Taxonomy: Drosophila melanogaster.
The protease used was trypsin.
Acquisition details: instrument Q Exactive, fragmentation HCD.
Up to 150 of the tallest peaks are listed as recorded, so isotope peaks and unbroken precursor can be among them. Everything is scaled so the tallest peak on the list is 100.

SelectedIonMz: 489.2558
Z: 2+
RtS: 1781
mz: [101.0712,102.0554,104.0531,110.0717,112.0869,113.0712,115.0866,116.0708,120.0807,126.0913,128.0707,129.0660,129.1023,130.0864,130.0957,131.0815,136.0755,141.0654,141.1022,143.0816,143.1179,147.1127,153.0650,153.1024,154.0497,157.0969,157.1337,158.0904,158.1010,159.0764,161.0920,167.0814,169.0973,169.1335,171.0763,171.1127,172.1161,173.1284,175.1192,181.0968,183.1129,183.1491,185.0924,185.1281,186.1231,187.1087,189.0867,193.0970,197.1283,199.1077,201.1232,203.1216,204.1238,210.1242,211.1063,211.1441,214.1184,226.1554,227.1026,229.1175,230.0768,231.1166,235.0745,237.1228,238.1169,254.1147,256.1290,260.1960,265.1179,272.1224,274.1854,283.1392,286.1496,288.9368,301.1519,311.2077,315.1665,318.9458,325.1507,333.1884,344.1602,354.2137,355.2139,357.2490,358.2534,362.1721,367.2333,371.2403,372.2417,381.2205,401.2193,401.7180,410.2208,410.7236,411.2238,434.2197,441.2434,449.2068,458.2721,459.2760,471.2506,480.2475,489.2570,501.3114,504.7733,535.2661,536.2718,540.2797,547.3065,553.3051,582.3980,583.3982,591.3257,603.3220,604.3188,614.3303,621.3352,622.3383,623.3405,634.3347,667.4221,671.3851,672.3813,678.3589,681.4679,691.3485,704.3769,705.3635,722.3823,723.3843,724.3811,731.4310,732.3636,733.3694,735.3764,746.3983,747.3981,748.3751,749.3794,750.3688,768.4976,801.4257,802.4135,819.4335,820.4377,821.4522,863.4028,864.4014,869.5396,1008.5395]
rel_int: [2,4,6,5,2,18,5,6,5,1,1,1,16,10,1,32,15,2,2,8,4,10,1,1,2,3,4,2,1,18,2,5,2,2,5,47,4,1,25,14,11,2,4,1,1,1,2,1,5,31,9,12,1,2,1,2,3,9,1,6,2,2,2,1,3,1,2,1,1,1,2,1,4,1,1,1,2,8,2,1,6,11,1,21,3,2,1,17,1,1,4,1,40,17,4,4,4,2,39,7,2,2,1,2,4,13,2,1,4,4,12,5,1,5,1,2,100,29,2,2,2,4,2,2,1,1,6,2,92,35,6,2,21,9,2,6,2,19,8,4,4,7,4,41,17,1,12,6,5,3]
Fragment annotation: 621.3352 = y5, 722.3823 = y6, 171.1127 = int(TP-28), 819.4335 = y7, 410.2208 = y7^2, 458.2721 = y4, 723.3843 = y6 isotope, 131.0815 = a2, 199.1077 = int(TP), 622.3383 = y5 isotope, 175.1192 = y1, 159.0764 = b2, 371.2403 = y3, 820.4377 = y7 isotope, 410.7236 = y7^2 isotope, 136.0755 = imm Y, 181.0968 = int(TP-18), 354.2137 = y3-17, 459.2760 = y4 isotope, 801.4257 = y7-18, 704.3769 = y6-18, 344.1602 = int(PTY-18), 724.3811 = y6 2nd isotope, 167.0814 = int(SP-18), 197.1283 = int(PV), 603.3220 = y5-18, 411.2238 = y7^2 2nd isotope, 185.0924 = int(SP), 172.1161 = int(TP-28) isotope, 802.4135 = y7-17, 441.2434 = y4-17, 401.2193 = y7-18^2, 157.0969 = int(SP-28), 238.1169 = b3-18, 169.1335 = int(PV-28), 141.0654 = b2-18, 480.2475 = parent-18^2, 112.0869 = imm R-17, 274.1854 = y2, 623.3405 = y5 2nd isotope, 362.1721 = int(PTY), 256.1290 = b3, 158.0904 = y1-17, 265.1179 = int(TY), 372.2417 = y3 isotope, 237.1228 = int(TY-28), 355.2139 = y3-17 isotope, 489.2570 = parent^2, 401.7180 = y7-18^2 isotope
Likeliest peptide: GTPTYSPVR (prob. 0.99)
Modified residues: none
Formula: C43H68N12O14
Monoisotopic mass: 976.4978 Da
Mass error: -0.8 ppm
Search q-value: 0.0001
Source protein: LD40489p (SF2, Q9V3W7)
Location: 234-242
Protein's organism: Drosophila melanogaster